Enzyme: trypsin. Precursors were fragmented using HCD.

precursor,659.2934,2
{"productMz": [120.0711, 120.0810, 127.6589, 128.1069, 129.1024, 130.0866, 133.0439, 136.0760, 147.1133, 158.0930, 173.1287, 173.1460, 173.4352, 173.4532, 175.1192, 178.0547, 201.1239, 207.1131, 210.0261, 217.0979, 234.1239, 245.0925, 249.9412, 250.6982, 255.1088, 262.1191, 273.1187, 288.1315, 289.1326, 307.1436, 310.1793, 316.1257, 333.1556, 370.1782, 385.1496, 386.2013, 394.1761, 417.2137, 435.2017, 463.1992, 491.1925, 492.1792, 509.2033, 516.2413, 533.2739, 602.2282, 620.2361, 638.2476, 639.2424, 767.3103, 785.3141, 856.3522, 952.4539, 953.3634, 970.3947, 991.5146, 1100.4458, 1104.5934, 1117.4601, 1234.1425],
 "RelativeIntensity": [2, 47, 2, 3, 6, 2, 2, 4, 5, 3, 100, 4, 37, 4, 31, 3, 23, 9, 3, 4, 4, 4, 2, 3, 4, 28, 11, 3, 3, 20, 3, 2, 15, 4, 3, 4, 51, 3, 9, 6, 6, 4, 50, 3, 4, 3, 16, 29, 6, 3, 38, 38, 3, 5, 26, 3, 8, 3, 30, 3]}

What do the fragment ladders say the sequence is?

Since the precursor at m/z 659.2934 has charge 2+, its neutral mass is 1316.572 Da.

The y series is read from the C-terminus and starts from water plus a proton (19.018):
y1 147.1133: +128.0955 = K
y2 307.1436: +160.0303 = C(+57.02)
y3 394.1761: +87.0325 = S
y4 509.2033: +115.0272 = a gap consistent with D
y5 638.2476: +129.0443 = E
y6 785.3141: +147.0665 = F
y7 856.3522: +71.0381 = A
y8 970.3947: +114.0425 = N
y9 1117.4601: +147.0654 = F
From: last y ion; to: whole peptide (MH+); difference: 200.12 = possibly L/I + S, or T + V (order not shown)

The b-ion series, read from the N-terminus, with a start of 1.007 (one proton):
b2 201.1239: +200.1166 = possibly L/I + S, or T + V (order not shown)
b? 533.2739: +332.1500 = residues left unassigned

That gives <gap 200.1166>FNAFE<gap 115.0272>SC[Carbamidomethyl]K; these steps do not settle the rest.

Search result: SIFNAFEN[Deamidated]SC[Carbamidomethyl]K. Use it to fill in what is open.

SI weighs 200.116, for the gap of 200.1166.
N[Deamidated] weighs 115.027, for the gap of 115.0272.
The peptide's calculated mass is 1316.571 Da.

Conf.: 0.99
Identified fragments:
120.08: F immonium
129.10: y1-H2O
130.09: y1-NH3
133.04: C(cam) immonium
147.11: y1
173.13: a2
201.12: b2
234.12: internal-FN-CO
262.12: internal-FN
289.13: y2-H2O
307.14: y2
333.16: internal-FNA
394.18: y3
491.19: y4-H2O
492.18: y4-NH3
509.20: y4
516.24: b5-NH3
533.27: b5
620.24: y5-H2O
638.25: y5
767.31: y6-H2O
785.31: y6
856.35: y7
953.36: y8-NH3
970.39: y8
1100.45: y9-NH3
1117.46: y9